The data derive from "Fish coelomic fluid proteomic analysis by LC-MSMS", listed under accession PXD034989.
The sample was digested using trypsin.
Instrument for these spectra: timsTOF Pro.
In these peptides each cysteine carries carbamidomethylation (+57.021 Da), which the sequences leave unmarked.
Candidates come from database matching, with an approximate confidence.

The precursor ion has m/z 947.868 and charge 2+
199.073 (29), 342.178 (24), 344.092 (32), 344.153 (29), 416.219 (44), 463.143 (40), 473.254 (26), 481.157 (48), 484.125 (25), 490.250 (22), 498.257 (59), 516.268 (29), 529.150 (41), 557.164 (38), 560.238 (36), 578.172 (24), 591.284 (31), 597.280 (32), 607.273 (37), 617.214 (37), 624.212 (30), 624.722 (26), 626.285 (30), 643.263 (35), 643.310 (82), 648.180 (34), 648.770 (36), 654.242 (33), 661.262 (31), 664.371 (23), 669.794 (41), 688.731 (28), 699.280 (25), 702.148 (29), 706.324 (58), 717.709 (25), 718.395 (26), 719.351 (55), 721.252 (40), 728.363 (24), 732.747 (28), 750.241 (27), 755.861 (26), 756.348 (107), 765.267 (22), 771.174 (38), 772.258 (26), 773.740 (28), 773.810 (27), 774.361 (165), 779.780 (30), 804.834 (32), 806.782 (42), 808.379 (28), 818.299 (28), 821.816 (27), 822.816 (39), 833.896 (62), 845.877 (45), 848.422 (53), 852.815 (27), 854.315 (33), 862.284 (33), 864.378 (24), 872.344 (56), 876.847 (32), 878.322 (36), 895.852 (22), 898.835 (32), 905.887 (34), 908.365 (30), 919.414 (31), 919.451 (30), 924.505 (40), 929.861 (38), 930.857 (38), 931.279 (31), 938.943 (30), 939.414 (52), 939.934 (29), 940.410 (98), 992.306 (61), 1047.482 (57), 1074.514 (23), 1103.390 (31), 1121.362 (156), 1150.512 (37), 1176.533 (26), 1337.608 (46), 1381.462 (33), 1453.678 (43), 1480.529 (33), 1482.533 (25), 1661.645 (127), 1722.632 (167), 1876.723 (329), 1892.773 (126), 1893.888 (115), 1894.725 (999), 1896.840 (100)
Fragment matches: [(463.143, "y4-H2O+"), (481.157, "y4+"), (498.257, "b5-H2O+"), (516.268, "b5+"), (578.172, "y5-H2O+"), (699.280, "b13-NH3++"), (756.348, "b8-H2O+"), (774.361, "b8+"), (821.816, "b15-H2O++"), (852.815, "y15-H2O++"), (872.344, "b16-H2O++"), (1121.362, "y9+"), (1150.512, "b11-H2O+"), (1480.529, "y13+"), (1722.632, "y15+"), (1894.725, "parent+")]
Leading candidate: TALETGSNPCHMDMDTD, probability 0.90
PTMs: only the fixed ones
Theoretical neutral mass: 1893.7179 Da
Bonds covered: 5 of 16
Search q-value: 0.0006
Observed mass: 1893.721 Da
Residues the ladder does not order: T1-A2, L3-E4, G6-N8, P9-D13, M14-D17